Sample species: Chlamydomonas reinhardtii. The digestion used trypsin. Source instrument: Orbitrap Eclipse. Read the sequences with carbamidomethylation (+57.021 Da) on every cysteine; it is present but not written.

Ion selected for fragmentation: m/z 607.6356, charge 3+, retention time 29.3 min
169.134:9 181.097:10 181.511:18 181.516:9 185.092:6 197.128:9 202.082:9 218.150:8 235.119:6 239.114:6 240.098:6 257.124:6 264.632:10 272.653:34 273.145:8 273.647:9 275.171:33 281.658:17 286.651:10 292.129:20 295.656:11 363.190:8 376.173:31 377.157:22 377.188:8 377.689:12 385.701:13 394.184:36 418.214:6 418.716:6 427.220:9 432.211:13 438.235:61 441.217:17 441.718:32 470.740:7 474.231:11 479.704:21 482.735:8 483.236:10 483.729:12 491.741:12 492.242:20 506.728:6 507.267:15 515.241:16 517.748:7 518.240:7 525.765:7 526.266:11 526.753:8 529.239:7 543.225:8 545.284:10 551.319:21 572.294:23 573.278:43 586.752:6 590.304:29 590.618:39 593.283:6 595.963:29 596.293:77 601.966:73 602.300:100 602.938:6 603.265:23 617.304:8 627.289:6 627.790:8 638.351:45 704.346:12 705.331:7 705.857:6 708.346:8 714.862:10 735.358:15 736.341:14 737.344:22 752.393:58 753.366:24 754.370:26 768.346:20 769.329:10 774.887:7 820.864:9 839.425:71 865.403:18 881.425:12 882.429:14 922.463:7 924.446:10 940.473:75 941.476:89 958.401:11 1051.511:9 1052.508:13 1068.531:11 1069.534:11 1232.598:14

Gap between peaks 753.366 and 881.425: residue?
The peaks are 128.059 apart, matching glutamine (Q) with residue mass 128.059.

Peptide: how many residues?
Number of residues: 16.

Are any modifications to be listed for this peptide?
No, none to report.

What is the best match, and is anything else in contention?
- QQHPVYQTSNSIYGAK, probability 99%

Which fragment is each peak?
y9 M+1	941.476
y9	940.473
y8	839.425
y4	438.235
y7	752.393
y6	638.351
b5-17	573.278
b3	394.184
y3	275.171
b3-18	376.173
b5	590.304
b6	753.366
b5-18	572.294
b3-17	377.157
y5	551.319
int. YQ	292.129
int. VYQT	492.242
b7^2	441.217
b6-18	735.358
b6-17	736.341
b7-18^2	432.211
b7	881.425
b8^2	491.741
y10 M+1	1069.534
b5^2	295.656
y10	1068.531
b5-18^2	286.651
int. PV-28	169.134
int. PV	197.128
int. SN	202.082
b8-18^2	482.735
y2	218.150
b6^2	377.188
y10-18^2	525.765
y9-18	922.463
y9^2	470.740
int. HP	235.119
b2	257.124
b2-17	240.098
b2-18	239.114